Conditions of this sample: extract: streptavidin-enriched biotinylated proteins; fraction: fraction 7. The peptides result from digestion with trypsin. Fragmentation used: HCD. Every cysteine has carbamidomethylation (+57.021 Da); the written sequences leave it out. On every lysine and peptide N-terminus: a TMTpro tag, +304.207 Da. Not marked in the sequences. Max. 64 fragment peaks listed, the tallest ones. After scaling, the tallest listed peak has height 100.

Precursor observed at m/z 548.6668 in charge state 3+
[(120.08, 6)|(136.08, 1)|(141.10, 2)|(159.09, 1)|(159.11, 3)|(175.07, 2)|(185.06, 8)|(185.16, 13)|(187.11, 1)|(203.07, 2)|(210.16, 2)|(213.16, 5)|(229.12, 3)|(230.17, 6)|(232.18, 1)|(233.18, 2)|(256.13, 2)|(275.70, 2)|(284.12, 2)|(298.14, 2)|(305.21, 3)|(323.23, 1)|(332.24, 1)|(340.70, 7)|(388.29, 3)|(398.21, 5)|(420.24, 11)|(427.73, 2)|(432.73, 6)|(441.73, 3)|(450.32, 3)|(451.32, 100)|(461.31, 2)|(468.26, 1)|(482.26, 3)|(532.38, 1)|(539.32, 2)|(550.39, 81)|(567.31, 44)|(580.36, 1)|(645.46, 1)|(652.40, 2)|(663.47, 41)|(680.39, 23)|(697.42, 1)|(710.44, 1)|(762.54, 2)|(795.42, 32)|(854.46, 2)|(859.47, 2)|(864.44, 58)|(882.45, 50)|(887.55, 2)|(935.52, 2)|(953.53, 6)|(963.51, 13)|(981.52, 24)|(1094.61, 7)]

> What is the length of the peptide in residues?
9 residues long.

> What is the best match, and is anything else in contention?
{"DFIDSVLVK": 0.99}

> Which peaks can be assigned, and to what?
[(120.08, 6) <Imm-F>|(136.08, 1) <unknown>|(141.10, 2) <unknown>|(159.09, 1) <unknown>|(159.11, 3) <int. SV-CO>|(175.07, 2) <int. DS-CO>|(185.06, 8) <int. DS-H2O>|(185.16, 13) <int. VL-CO>|(187.11, 1) <int. SV>|(203.07, 2) <int. DS>|(210.16, 2) <unknown>|(213.16, 5) <int. VL>|(229.12, 3) <int. ID>|(230.17, 6) <unknown>|(232.18, 1) <unknown>|(233.18, 2) <unknown>|(256.13, 2) <unknown>|(275.70, 2) <y2++>|(284.12, 2) <unknown>|(298.14, 2) <unknown>|(305.21, 3) <whole tag>|(323.23, 1) <unknown>|(332.24, 1) <y3++>|(340.70, 7) <unknown>|(388.29, 3) <unknown>|(398.21, 5) <unknown>|(420.24, 11) <b1>|(427.73, 2) <unknown>|(432.73, 6) <unknown>|(441.73, 3) <unknown>|(450.32, 3) <unknown>|(451.32, 100) <y1>|(461.31, 2) <unknown>|(468.26, 1) <unknown>|(482.26, 3) <unknown>|(532.38, 1) <y2-H2O>|(539.32, 2) <a2>|(550.39, 81) <y2>|(567.31, 44) <b2>|(580.36, 1) <unknown>|(645.46, 1) <y3-H2O>|(652.40, 2) <a3>|(663.47, 41) <y3>|(680.39, 23) <b3>|(697.42, 1) <unknown>|(710.44, 1) <unknown>|(762.54, 2) <y4>|(795.42, 32) <b4>|(854.46, 2) <a5>|(859.47, 2) <unknown>|(864.44, 58) <b5-H2O>|(882.45, 50) <b5>|(887.55, 2) <unknown>|(935.52, 2) <unknown>|(953.53, 6) <a6>|(963.51, 13) <b6-H2O>|(981.52, 24) <b6>|(1094.61, 7) <b7>]